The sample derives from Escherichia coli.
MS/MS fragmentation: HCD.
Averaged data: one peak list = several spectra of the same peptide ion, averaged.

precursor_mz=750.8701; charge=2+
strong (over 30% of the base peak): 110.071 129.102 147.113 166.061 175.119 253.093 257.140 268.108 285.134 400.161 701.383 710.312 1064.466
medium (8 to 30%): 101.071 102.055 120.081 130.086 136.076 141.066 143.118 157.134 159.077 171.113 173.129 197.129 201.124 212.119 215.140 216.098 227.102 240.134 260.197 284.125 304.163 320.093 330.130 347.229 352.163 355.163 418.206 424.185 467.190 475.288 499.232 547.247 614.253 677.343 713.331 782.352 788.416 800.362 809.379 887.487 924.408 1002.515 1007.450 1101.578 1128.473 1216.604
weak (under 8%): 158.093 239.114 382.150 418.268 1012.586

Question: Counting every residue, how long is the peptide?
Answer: A total of 14 residues.

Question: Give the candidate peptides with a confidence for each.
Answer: FHDVDVSPEGASLK, probability 0.99

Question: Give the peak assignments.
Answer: 102.06 = immonium E, 110.07 = immonium H, 120.08 = immonium F, 129.10 = y1-H2O, 130.09 = y1-NH3, 141.07 = internal-AS-H2O, 147.11 = y1, 159.08 = internal-AS, 173.13 = internal-SL-CO, 201.12 = internal-SL, 216.10 = internal-GAS, 227.10 = internal-PE, 253.09 = internal-HD, 257.14 = a2, 260.20 = y2, 284.13 = internal-PEG, 285.13 = b2, 330.13 = internal-DVD, 347.23 = y3, 352.16 = internal-HDV, 355.16 = internal-PEGA, 382.15 = b3-H2O, 400.16 = b3, 418.27 = y4, 467.19 = internal-HDVD, 475.29 = y5, 499.23 = b4, 614.25 = b5, 677.34 = y13++, 701.38 = y7, 713.33 = b6, 782.35 = b7-H2O, 788.42 = y8, 800.36 = b7, 887.49 = y9, 1002.52 = y10, 1101.58 = y11, 1216.60 = y12

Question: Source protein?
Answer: Xylose isomerase (xylA, P00944), residues 100 to 113.

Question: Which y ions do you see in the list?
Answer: y1, y2, y3, y4, y5, y7, y8, y9, y10, y11, y12 and y13.